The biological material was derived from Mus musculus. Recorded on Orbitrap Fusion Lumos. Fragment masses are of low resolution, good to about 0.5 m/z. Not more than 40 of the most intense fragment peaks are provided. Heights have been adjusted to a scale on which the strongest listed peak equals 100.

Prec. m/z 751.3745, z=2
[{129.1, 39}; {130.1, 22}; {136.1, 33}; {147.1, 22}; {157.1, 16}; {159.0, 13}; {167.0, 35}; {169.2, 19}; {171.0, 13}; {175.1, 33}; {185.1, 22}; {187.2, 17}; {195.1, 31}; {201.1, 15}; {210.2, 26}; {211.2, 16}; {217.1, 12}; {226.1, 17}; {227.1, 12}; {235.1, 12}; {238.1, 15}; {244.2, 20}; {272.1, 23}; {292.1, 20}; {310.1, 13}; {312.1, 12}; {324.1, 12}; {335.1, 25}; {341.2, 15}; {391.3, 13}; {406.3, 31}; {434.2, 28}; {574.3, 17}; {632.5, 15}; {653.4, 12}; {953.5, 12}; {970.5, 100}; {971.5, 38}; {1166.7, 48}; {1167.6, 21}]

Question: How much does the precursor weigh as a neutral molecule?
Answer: 1500.734 Da, calculated as (m/z − 1.00728) × 2.

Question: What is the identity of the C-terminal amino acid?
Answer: R (arginine).

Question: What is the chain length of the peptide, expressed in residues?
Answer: Its length is 15 residues.

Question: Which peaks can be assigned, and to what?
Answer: [(970.5, "y10"), (1166.7, "y12"), (971.5, "y10 M+1"), (175.1, "y1"), (434.2, "b5-H3PO4"), (335.1, "b4-H3PO4"), (272.1, "y2"), (1167.6, "y12 M+1"), (574.3, "y6"), (157.1, "y1-H2O"), (632.5, "y13^2+"), (238.1, "b3-H3PO4"), (312.1, "y3-NH3"), (953.5, "y10-NH3")]

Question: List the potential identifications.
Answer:
1. AS(ph)PPVPSLVGTSGPR [99%]

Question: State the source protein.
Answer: Delphilin (Grid2ip, Q0QWG9), residues 571 to 585.